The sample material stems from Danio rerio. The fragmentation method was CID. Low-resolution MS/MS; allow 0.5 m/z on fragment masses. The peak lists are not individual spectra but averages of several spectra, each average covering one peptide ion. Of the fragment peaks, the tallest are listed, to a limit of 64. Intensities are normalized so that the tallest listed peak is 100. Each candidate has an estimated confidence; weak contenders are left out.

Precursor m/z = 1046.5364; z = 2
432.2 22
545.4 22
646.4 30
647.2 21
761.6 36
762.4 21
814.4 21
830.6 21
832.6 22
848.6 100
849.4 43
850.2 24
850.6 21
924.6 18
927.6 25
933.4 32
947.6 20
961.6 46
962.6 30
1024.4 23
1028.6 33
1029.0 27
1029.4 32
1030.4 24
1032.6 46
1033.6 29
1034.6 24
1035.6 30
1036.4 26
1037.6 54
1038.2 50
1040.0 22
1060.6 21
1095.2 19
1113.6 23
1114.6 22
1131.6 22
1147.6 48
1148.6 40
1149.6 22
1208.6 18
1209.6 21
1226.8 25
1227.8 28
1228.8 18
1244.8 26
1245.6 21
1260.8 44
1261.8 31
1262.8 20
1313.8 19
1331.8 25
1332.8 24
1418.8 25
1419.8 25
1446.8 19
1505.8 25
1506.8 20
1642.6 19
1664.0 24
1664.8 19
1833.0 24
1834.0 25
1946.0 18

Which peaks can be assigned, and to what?
y4 (432.2) | y5 +L (545.4) | y8 +SDT (848.6) | y9 +L (961.6) | y10 +A (1032.6) | y11 +D (1147.6) | y12 +L (1260.8) | y14 +SA (1418.8) | y15 +S (1505.8) | y17 +GT (1664.0) | y19++ +SD (933.4) | b9 (832.6) | b11 +LD (1060.6) | b12 +A (1131.6) | b13 +L (1244.8) | b15 +SD (1446.8) | b19 (1833.0) | b20 +I (1946.0) | y8-H2O (830.6) | b9-H2O (814.4) | b10-H2O (927.6) | b12-H2O (1113.6) | b13-H2O (1226.8) | y6 or a7 (646.4) | y7 or b8 (761.6) | b14-H2O or y13-H2O (1313.8) | y13 or b14 (1331.8) | precursor-H2O++ (1037.6) | y8 iso1 (849.4) | y9 iso1 (962.6) | y10 iso1 (1033.6) | y11 iso1 (1148.6) | y12 iso1 (1261.8) | y14 iso1 (1419.8) | y15 iso1 (1506.8) | y17 iso1 (1664.8) | b19 iso1 (1834.0)

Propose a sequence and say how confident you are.
LLSDGTSSALDALSDTLGDIK
Assignment confidence: confident

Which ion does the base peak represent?
Identity of m/z 848.6: y8 - the last 8 residues (SDTLGDIK), charge 1+.

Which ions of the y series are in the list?
y4, y5, y8, y9, y10, y11, y12, y14, y15, y17 and y19.